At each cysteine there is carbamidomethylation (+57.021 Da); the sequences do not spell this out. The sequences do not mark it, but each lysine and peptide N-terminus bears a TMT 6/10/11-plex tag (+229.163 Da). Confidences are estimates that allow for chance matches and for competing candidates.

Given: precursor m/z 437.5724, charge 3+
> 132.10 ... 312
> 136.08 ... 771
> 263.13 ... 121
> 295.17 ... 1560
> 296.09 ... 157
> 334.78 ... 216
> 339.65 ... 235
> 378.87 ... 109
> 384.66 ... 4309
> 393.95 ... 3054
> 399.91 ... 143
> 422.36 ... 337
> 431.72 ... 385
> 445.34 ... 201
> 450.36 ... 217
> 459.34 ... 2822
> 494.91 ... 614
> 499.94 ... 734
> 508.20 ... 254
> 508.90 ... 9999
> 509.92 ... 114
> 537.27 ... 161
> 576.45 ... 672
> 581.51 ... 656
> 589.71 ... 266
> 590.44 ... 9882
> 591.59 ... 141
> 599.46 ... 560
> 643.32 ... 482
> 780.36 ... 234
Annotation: 132.10 = y1 | 295.17 = y2 | 334.78 = y5²⁺ | 643.32 = b4 | 780.36 = b5 | 459.34 = b6²⁺ | 508.90 = b7²⁺ | 590.44 = b8²⁺ | 393.95 = b8³⁺ | 450.36 = b6-H2O²⁺ | 431.72 = p-H2O³⁺ | 136.08 = imm(Y)
First choice: ALNDHHVYL
Reliability: very strong
Next best: none found
Mods: only the fixed ones | Formula: C57[13C]4H92N15[15N]O16 | Calculated monoisotopic mass: 1309.6982 Da | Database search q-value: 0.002 | Protein: Fructose-bisphosphate aldolase B (Aldob, P00884) | Residues: 216-224 | Species: Rattus norvegicus | Residues whose order the peaks leave open: A1-D4

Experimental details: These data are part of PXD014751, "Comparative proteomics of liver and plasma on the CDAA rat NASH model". Biological source: Rattus norvegicus. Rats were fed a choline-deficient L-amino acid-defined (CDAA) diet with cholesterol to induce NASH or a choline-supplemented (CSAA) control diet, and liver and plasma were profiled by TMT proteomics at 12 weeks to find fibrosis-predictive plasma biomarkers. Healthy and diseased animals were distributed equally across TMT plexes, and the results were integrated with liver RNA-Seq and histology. Sample details: strain: Han Wistar (RjHan:WI); time: 12 weeks on diet; diet: CDAA and CSAA animals mixed in one TMT plex. The sample was digested using trypsin. Setup: Orbitrap Fusion Lumos, CID. Expect fragment mass errors of up to 0.5 m/z.